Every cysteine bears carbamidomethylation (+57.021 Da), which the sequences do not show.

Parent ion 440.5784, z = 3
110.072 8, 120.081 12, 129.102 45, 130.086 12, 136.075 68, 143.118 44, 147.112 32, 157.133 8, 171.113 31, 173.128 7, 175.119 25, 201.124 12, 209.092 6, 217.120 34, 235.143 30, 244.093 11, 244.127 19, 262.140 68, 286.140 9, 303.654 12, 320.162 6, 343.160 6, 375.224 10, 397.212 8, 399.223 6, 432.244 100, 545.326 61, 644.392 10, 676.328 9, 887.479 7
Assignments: y1 = 147.112 | y2 = 262.140 | y3 = 375.224 | y4 = 432.244 | y5 = 545.326 | y6 = 644.392 | y9 = 887.479 | b3 = 320.162 | b7 = 676.328 | y1-H2O = 129.102 | y1-NH3 = 130.086 | y2-H2O = 244.127 | a2 = 235.143 | int(GL-CO) = 143.118 | int(GL) = 171.113 | int(DGA) = 244.093 | int(GLD) = 286.140 | int(GLDG) = 343.160 | int(IGID) = 399.223 | imm Y = 136.075
Peptide call: YVGLDGAVIGIDK, firm, 99%
Modified residues: none | Molecular formula: C60H98N14O19 | Mass error: +0.1 ppm | Intensity explained: 82% | Order not shown by the fragments: Y1-G3, D5-A7

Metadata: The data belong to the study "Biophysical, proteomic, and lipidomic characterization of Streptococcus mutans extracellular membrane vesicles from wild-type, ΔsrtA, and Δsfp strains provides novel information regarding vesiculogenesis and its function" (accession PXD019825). Species of origin: Streptococcus mutans serotype C. Sample details: material: cytoplasmic membrane; medium: Terleckyj defined medium; genotype: srtA deletion. Cleavage enzyme: trypsin. Recorded on Q Exactive HF.